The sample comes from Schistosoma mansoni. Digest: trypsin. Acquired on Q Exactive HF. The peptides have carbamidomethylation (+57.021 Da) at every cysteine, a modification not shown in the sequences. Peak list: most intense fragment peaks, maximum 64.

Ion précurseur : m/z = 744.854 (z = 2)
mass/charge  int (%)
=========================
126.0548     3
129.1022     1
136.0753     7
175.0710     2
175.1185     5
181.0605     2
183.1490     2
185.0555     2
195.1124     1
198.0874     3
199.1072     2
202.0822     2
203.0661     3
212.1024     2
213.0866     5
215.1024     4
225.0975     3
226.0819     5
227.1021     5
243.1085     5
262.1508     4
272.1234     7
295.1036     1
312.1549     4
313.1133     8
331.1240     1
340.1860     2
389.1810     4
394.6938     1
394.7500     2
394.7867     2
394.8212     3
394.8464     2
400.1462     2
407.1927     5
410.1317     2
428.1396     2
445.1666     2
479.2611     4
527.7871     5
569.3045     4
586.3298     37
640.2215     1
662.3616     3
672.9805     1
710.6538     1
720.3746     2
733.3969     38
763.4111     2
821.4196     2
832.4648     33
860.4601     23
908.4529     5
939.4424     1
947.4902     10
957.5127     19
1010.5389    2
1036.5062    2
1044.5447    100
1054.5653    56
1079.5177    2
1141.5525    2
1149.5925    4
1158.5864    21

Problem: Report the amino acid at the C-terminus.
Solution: Residue: arginine (R).

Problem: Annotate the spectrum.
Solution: 1044.5447 y9; 733.3969 y6; 586.3298 y5; 832.4648 y7; 1158.5864 y10; 947.4902 y8; 313.1133 b3-18; 175.1185 y1; 213.0866 internal-PD; 243.1085 internal-QN; 312.1549 internal-PDV; 215.1024 internal-DV; 569.3045 y5-17; 262.1508 y2; 203.0661 b2; 1141.5525 y10-17; 445.1666 b4; 428.1396 b4-17; 175.0710 a2; 185.0555 b2-18; 212.1024 internal-NP; 331.1240 b3; 640.2215 b6-17

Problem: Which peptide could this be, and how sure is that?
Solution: DSQNPDVFPNISR 99%

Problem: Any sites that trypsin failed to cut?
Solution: No missed sites.

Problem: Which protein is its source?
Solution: Presequence protease, mitochondrial (A0A3Q0KP01), residues 800 to 812; number of other genes with the same peptide: 1.